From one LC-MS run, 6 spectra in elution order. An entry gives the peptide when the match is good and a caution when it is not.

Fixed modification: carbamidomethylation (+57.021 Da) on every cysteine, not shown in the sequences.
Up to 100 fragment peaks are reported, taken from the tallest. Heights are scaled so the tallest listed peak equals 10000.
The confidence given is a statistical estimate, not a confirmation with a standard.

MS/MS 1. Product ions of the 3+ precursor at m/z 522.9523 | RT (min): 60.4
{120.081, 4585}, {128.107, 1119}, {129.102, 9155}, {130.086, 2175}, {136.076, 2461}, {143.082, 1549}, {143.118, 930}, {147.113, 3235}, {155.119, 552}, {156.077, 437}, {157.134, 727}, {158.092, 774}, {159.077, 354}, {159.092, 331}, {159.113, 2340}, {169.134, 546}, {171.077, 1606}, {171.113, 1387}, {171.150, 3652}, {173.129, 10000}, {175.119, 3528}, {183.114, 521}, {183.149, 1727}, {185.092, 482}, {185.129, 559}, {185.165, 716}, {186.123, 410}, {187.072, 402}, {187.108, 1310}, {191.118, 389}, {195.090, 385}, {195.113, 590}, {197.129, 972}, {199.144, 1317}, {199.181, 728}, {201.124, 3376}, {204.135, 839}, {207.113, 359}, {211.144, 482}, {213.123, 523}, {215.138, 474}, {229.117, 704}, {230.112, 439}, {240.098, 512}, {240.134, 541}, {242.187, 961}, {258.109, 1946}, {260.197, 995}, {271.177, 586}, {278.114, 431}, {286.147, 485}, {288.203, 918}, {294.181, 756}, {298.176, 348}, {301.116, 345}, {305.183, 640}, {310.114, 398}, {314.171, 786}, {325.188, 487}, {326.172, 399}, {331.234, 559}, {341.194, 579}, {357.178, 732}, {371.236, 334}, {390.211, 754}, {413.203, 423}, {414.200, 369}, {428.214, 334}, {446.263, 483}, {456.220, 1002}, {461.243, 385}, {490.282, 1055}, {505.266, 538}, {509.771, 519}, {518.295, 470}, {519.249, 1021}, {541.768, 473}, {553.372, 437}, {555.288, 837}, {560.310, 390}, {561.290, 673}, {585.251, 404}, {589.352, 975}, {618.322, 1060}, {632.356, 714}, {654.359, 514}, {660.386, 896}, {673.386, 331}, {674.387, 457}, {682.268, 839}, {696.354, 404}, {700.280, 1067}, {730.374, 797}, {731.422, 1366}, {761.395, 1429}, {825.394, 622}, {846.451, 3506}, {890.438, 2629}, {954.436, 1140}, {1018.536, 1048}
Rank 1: TVVALKEEFNM(+15.99)LR as its M+1 isotope
Posterior probability: 90%
Chemical formula: C69H116N18O21S
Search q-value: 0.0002
Species: Treponema denticola
Order not fixed by the main ion series: T1-V2, V3-L5, F9-M11
Peak labels: 120.081 immonium F; 158.092 y(1)-NH3+; 173.129 a(2)+; 175.119 y(1)+; 183.114 b(2)-H2O+; 201.124 b(2)+; 271.177 y(2)-NH3+; 288.203 y(2)+; 413.203 y(6)++; 509.771 y(8)-CH4SO++; 541.768 y(8)++; 632.356 y(5)-CH4SO+; 696.354 y(5)+; 761.395 y(6)-CH4SO+; 825.394 y(6)+; 890.438 y(7)-CH4SO+; 954.436 y(7)+; 1018.536 y(8)-CH4SO+

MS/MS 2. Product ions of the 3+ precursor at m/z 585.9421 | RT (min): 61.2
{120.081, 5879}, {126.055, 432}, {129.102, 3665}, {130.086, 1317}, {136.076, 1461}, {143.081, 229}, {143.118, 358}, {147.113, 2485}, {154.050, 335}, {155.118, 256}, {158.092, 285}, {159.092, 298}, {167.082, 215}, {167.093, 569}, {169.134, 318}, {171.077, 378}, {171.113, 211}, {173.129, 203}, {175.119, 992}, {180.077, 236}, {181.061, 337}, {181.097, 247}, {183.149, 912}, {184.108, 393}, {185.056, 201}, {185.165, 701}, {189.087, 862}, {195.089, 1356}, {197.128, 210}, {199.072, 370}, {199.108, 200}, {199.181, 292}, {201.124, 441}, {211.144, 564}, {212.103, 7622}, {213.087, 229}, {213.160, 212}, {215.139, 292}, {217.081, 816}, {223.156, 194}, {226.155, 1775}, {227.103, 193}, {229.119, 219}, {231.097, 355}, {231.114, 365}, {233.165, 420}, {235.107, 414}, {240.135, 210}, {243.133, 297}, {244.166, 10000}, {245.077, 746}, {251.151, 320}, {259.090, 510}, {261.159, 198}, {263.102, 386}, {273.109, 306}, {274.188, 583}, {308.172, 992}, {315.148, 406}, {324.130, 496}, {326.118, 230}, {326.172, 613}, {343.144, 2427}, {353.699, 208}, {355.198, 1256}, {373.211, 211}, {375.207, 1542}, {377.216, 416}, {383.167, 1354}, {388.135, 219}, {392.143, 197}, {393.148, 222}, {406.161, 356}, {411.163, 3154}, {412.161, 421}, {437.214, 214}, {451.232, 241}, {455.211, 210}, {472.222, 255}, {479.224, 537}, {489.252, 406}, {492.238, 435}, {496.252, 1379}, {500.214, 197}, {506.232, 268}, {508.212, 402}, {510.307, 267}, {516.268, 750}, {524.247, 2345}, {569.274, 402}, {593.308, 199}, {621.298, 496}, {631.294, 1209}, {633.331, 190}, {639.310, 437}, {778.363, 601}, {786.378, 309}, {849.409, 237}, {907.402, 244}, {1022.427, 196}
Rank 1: SEGHIPLDEFDE(+14.02)EPK
Posterior probability: 90%
Chemical formula: C77H114N18O29
Mass error: +2.6 ppm
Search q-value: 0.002
Species: Treponema denticola
Order not fixed by the main ion series: S1-E2, G3-H4
Peak labels: 120.081 immonium F; 129.102 y(1)-H2O+; 130.086 y(1)-NH3+; 147.113 y(1)+; 167.093 int GH-CO; 183.149 int IP-CO; 189.087 a(2)+; 195.089 int GH; 199.072 b(2)-H2O+; 199.108 int EP-CO; 201.124 int LD-CO; 211.144 int IP; 217.081 b(2)+; 223.156 int HI-CO; 226.155 y(2)-H2O+; 227.103 int EP; 229.119 int LD; 235.107 int FD-CO; 244.166 y(2)+; 245.077 int DE; 251.151 int HI; 263.102 int FD; 273.109 int E(+14.02)E; 308.172 int GHI; 324.130 int EGH; 326.172 int PLD; 355.198 y(3)-H2O+; 373.211 y(3)+; 383.167 a(4)+; 388.135 int DE(+14.02)E; 392.143 int DEF; 393.148 b(4)-H2O+; 406.161 int FDE(+14.02); 411.163 b(4)+; 437.214 int EGHI; 455.211 int PLDE; 496.252 a(5)+; 506.232 b(5)-H2O+; 516.268 y(4)+; 524.247 b(5)+; 593.308 a(6)+; 621.298 b(6)+; 631.294 y(5)+; 778.363 y(6)+; 849.409 b(8)+; 907.402 y(7)+; 1022.427 y(8)+

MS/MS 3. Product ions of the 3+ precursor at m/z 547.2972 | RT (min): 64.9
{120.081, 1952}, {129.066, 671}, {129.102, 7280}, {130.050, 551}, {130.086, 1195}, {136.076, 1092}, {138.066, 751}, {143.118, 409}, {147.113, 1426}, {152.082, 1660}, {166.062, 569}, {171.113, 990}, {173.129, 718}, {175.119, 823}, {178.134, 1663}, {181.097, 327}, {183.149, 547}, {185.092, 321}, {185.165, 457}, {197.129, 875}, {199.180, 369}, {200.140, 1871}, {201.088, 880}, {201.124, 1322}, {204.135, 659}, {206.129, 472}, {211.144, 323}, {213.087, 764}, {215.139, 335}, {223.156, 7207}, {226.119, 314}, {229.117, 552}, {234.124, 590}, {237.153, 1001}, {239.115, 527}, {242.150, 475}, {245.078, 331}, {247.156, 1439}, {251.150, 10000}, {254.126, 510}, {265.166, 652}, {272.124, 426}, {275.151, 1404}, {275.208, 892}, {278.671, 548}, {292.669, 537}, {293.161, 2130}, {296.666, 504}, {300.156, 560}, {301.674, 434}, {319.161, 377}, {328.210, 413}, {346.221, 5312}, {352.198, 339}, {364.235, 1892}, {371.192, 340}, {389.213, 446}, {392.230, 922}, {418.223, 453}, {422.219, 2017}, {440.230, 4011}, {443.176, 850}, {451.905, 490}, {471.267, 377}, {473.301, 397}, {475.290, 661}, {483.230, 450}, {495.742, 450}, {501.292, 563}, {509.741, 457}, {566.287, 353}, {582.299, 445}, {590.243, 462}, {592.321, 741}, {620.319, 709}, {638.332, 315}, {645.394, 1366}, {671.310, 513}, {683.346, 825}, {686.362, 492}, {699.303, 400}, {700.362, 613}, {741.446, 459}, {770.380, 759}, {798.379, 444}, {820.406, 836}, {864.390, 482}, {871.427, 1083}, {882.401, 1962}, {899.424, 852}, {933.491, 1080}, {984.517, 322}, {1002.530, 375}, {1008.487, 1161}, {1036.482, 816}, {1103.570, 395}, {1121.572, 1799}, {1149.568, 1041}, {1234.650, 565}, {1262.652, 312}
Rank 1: (+42.01)-HLFPTEDLVAEAKK
Posterior probability: 60%
Peak labels: 120.081 immonium F; 129.102 y(1)-H2O+; 130.086 y(1)-NH3+; 147.113 y(1)+; 152.082 a(1)+; 265.166 a(2)+; 272.124 int AEA; 275.151 b(2)-H2O+; 275.208 y(2)+; 293.161 b(2)+; 300.156 int VAE; 371.192 int VAEA; 422.219 b(3)-H2O+; 440.230 b(3)+; 443.176 int PTED; 475.290 y(4)+; 620.319 b(5)-H2O+; 638.332 b(5)+; 645.394 y(6)+; 741.446 y(7)-NH3+; 864.390 b(7)-H2O+; 882.401 b(7)+

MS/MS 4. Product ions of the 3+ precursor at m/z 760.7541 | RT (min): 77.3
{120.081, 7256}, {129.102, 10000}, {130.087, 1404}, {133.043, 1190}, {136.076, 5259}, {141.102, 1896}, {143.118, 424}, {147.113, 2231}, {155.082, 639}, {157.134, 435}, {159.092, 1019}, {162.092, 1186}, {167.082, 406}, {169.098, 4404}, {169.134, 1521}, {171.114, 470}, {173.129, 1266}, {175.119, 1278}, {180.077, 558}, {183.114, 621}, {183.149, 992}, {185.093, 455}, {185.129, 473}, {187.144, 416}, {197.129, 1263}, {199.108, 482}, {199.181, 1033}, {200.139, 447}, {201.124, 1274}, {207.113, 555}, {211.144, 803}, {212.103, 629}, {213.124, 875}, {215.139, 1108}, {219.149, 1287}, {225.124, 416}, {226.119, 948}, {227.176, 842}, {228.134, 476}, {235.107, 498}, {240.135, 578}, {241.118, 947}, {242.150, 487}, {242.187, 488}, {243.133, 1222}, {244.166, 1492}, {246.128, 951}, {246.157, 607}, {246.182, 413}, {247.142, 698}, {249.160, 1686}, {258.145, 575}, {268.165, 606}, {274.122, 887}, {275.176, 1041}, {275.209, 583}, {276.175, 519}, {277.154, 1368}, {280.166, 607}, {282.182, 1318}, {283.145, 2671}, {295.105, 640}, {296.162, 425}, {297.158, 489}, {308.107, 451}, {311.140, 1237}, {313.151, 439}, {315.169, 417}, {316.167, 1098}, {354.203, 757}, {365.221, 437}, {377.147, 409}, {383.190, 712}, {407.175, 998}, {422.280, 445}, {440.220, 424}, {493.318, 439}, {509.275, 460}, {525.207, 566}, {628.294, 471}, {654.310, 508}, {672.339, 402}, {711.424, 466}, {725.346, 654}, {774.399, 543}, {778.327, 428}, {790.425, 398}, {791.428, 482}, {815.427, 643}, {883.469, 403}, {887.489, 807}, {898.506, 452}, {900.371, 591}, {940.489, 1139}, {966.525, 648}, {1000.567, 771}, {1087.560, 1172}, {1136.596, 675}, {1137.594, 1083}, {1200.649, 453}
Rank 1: IKPVADGVDALIFGGDFAAFKK as its M+1 isotope
Posterior probability: 99%
Chemical formula: C108H167N25O29
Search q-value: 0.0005
Species: Treponema denticola
Order not fixed by the main ion series: I1-K2, P3-A10, G15-D16, F17-A18
Peak labels: 120.081 immonium F; 129.102 y(1)-H2O+; 130.087 y(1)-NH3+; 147.113 y(1)+; 211.144 b(4)-NH3++; 242.187 b(2)+; 275.209 y(2)+; 422.280 y(3)+; 493.318 y(4)+; 711.424 y(6)+; 791.428 y(15)-NH3++; 883.469 y(8)+; 940.489 y(9)+; 966.525 b(10)+; 1087.560 y(10)+; 1200.649 y(11)+

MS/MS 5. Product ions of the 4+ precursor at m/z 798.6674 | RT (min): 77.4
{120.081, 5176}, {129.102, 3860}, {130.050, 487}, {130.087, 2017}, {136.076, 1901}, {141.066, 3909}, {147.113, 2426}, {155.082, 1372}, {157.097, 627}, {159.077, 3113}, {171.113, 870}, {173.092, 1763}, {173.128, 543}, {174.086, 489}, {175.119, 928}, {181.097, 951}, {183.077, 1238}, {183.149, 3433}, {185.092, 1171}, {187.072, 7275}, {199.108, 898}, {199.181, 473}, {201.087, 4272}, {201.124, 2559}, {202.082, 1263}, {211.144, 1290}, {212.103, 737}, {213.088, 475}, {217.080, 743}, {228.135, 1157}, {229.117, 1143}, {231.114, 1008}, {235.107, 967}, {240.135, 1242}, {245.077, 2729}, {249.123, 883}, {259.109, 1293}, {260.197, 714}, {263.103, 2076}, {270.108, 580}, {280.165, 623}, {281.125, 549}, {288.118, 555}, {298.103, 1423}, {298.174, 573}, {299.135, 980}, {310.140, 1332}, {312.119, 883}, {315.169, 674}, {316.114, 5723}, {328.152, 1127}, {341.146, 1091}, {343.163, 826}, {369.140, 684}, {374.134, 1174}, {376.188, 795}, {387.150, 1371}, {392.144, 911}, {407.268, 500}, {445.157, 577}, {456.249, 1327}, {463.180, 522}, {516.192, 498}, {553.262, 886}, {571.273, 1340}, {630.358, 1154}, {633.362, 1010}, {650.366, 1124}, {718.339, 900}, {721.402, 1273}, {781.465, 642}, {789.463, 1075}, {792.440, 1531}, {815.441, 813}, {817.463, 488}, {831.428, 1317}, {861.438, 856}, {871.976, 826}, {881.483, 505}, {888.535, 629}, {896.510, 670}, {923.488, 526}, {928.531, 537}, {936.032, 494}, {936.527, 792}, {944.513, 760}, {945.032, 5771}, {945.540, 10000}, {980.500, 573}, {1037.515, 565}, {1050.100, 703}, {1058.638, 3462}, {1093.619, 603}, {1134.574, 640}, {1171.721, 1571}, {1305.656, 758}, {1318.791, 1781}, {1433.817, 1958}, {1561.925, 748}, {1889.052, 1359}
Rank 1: ADEAEFDLNSPIPTEKDFIIGVRPEFIK as its M+1 isotope
Posterior probability: 98%
Chemical formula: C146H224N34O46
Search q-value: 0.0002
Species: Treponema denticola
Order not fixed by the main ion series: A1-D2, F6-N9, P11-I12, T14-E15, I20-G21, P24-E25
Peak labels: 120.081 immonium F; 129.102 y(1)-H2O+; 130.087 y(1)-NH3+; 147.113 y(1)+; 157.097 int GV; 159.077 a(2)+; 171.113 int IG; 173.092 int EA-CO; 174.086 int NS-CO; 181.097 int PT-H2O; 183.077 int EA-H2O; 183.149 int PI-CO; 185.092 int SP; 187.072 b(2)+; 199.108 int PT; 201.087 int EA; 201.124 int DL-CO; 202.082 int NS; 211.144 int PI; 217.080 int DE-CO; 228.135 int LN; 229.117 int DL; 235.107 int FD-CO; 245.077 int DE; 260.197 y(2)+; 263.103 int FD; 280.165 int SPI-H2O; 281.125 int NSP-H2O; 288.118 a(3)+; 298.103 b(3)-H2O+; 298.174 int SPI; 299.135 int NSP; 310.140 int PTE-H2O; 315.169 int LNS; 316.114 b(3)+; 328.152 int PTE; 343.163 int DLN; 369.140 b(4)-H2O+; 374.134 int EFD-H2O; 376.188 int FDL; 387.150 b(4)+; 392.144 int EFD; 407.268 y(3)+; 445.157 int DEAE; 456.249 int PTEK; 463.180 int AEFD; 516.192 b(5)+; 571.273 int PTEKD; 630.358 y(16)+++; 633.362 y(5)+; 718.339 int PTEKDF; 781.465 y(13)++; 789.463 y(6)+; 888.535 y(7)+; 896.510 y(15)++; 928.531 y(8)-NH3+; 936.032 y(16)-H2O++; 936.527 y(16)-NH3++; 945.032 y(16)++; 945.540 y(16)++ isotope; 1050.100 y(18)++; 1058.638 y(9)+; 1093.619 y(19)++; 1171.721 y(10)+; 1318.791 y(11)+; 1433.817 y(12)+; 1561.925 y(13)+; 1889.052 y(16)+

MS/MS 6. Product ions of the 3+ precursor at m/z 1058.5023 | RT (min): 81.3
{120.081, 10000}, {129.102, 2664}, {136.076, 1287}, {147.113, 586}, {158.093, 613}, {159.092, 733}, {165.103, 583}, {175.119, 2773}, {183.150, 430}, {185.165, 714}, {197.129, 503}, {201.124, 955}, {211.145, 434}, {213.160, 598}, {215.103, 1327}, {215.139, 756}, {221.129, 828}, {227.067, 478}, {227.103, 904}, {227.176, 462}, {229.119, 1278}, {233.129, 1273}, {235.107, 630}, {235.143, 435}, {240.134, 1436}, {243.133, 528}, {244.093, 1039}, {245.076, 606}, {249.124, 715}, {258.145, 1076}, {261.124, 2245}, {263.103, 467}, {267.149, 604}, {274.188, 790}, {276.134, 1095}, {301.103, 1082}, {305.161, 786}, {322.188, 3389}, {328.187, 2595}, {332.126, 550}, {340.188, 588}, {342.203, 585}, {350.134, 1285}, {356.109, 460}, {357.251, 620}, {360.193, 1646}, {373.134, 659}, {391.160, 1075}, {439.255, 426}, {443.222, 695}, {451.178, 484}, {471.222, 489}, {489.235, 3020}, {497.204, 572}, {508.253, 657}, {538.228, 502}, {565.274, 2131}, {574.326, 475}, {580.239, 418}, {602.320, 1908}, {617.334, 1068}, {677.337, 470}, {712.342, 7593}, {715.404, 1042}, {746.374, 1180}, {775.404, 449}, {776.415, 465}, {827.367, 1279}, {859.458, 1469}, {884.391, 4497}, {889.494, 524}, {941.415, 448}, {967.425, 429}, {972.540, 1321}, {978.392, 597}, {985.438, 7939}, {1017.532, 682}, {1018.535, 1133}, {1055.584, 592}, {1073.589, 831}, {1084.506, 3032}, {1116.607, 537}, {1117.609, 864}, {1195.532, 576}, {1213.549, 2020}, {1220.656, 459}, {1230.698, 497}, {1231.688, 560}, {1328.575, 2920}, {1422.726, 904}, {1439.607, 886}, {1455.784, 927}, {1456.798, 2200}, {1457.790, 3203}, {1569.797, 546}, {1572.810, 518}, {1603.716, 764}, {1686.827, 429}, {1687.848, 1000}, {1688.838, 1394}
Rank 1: KEPYVEILTFSDFFQDEVTGDFGGEFR as its M+1 isotope
Posterior probability: 99%
Chemical formula: C147H206N32O47
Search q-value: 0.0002
Species: Treponema denticola
Order not fixed by the main ion series: K1-E2, P3-V5, S11-D12, F14-Q15, G24-E25
Peak labels: 120.081 immonium F; 136.076 immonium Y; 158.093 y(1)-NH3+; 175.119 y(1)+; 197.129 int LT-H2O; 201.124 int VT; 215.139 int LT; 221.129 int TF-CO; 227.067 int DE-H2O; 227.103 int EP; 227.176 int IL; 229.119 int VE; 233.129 int PY-CO; 235.107 int FS; 240.134 b(2)-H2O+; 243.133 int EI; 244.093 int QD; 245.076 int DE; 249.124 int TF; 258.145 b(2)+; 261.124 int PY; 263.103 int DF; 276.134 int FQ; 305.161 y(2)-NH3+; 322.188 y(2)+; 332.126 int FSD-H2O; 342.203 int VEI; 350.134 int FSD; 360.193 int PYV; 373.134 int QDE; 391.160 int FQD; 489.235 int EPYV; 497.204 int FSDF; 508.253 y(4)+; 538.228 int DFFQ; 565.274 y(5)+; 602.320 b(10)-NH3++; 617.334 b(5)+; 712.342 y(6)+; 715.404 int PYVEIL; 746.374 b(6)+; 827.367 y(7)+; 859.458 b(7)+; 884.391 y(8)+; 967.425 y(9)-H2O+; 972.540 b(8)+; 985.438 y(9)+; 1055.584 b(9)-H2O+; 1073.589 b(9)+; 1084.506 y(10)+; 1195.532 y(11)-H2O+; 1213.549 y(11)+; 1220.656 b(10)+; 1328.575 y(12)+; 1422.726 b(12)+; 1439.607 y(13)-NH3+; 1569.797 b(13)+; 1603.716 y(14)+

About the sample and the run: Source species: Treponema denticola ATCC 35405. Label-free proteomics of Treponema denticola outer membrane vesicles and cellular fractions to localise outer membrane proteins and lipoproteins. Whole cell samples are compared with other fractions across replicates. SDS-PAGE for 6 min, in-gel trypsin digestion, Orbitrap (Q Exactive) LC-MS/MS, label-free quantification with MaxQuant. Sample conditions: strain: ATCC 35405. The sample was digested using trypsin. The instrument was Q Exactive, and the fragmentation method was HCD.